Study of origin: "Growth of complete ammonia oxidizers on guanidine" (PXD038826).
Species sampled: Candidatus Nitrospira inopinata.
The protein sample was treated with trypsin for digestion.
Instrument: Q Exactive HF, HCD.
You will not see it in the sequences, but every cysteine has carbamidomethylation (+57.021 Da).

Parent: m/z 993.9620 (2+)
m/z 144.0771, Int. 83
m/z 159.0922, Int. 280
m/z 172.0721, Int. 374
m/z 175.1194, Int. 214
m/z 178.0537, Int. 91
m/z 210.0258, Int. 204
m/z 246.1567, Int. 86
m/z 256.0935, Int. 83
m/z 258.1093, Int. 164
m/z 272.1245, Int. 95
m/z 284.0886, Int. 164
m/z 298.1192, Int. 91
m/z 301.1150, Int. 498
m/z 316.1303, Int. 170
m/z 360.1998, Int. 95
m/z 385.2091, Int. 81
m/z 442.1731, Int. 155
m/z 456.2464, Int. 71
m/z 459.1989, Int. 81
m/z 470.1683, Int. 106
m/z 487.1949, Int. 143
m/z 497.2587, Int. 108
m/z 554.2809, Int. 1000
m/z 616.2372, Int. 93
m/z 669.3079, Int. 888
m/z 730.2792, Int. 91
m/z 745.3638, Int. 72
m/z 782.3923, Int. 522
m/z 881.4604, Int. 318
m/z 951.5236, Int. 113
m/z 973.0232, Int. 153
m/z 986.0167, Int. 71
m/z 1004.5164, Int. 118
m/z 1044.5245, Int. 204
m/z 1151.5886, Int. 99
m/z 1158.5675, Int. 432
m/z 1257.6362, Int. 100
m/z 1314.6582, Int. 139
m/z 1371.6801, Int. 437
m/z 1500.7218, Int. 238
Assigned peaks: 175.1194 = y1 +R, 246.1567 = y2 +A, 360.1998 = y3 +N, 497.2587 = y4 +H, 554.2809 = y5 +G, 669.3079 = y6 +D, 782.3923 = y7 +I, 881.4604 = y8 +V, 1044.5245 = y9 +Y, 1158.5675 = y10 +N, 1257.6362 = y11 +V, 1314.6582 = y12 +G, 1371.6801 = y13 +G, 1500.7218 = y14 +E, 172.0721 = b1 +[Carbamyl]-Q, 301.1150 = b2 +E, 487.1949 = b3 +W, 616.2372 = b4 +E, 730.2792 = b6 +GG, 284.0886 = b2-NH3, 470.1683 = b3-NH3, 144.0771 = a1, 459.1989 = a3, 298.1192 = int(EW-H2O), 316.1303 = int(EW), 385.2091 = int(VIDG), 159.0922 = immonium W
Putative peptide: [Carbamyl]-QEWEGGVNYVIDGHNAR (prob. 90%)
Mods: carbamylation on the N-terminus | Theoretical neutral mass: 1985.8980 Da | Mass error: +5.8 ppm | Explained intensity: 83% | Bond coverage: 16 of 16 | Species: Candidatus Nitrospira | Stretches of unproven order: none